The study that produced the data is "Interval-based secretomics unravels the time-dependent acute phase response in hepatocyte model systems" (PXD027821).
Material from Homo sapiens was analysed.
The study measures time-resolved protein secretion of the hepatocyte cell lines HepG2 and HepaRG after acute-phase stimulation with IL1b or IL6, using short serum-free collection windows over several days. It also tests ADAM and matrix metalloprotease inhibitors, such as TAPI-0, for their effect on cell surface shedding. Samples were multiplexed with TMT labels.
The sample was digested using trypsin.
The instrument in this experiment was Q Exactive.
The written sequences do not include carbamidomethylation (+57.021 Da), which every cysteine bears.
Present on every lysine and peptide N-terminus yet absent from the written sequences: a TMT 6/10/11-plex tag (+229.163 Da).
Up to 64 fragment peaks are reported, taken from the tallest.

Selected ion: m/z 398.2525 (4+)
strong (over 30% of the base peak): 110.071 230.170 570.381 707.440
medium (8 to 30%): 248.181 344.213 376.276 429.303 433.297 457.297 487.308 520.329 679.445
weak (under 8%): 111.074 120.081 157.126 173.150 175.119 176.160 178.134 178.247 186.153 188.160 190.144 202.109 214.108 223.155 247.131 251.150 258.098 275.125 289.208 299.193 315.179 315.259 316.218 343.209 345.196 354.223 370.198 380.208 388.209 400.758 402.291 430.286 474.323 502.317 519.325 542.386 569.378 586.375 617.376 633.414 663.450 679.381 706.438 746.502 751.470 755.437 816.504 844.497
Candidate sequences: {"NLLHHILSGK": "confident, 99%"}
Chemical formula: C67[13C]8H126N18[15N]2O17
Bond coverage: 9 of 9
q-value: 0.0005
Observed mass: 1588.981 Da
Interpreted peaks: immonium H (110.071), b3 (570.381), b4 (707.440), whole tag (230.170), b2 (457.297), y3 (520.329), b1 (344.213), y2 (433.297), a4 (679.445), y1 (376.276), a2 (429.303), a5 (816.504), int LH-CO (223.155), immonium H iso1 (111.074), a3 (542.386), int LH (251.150), a1 (316.218), int HH (275.125), b5 (844.497), y3-H2O (502.317), y4 (633.414), int HH-CO (247.131), b4^2 (354.223), int LHH (388.209), y5 (746.502)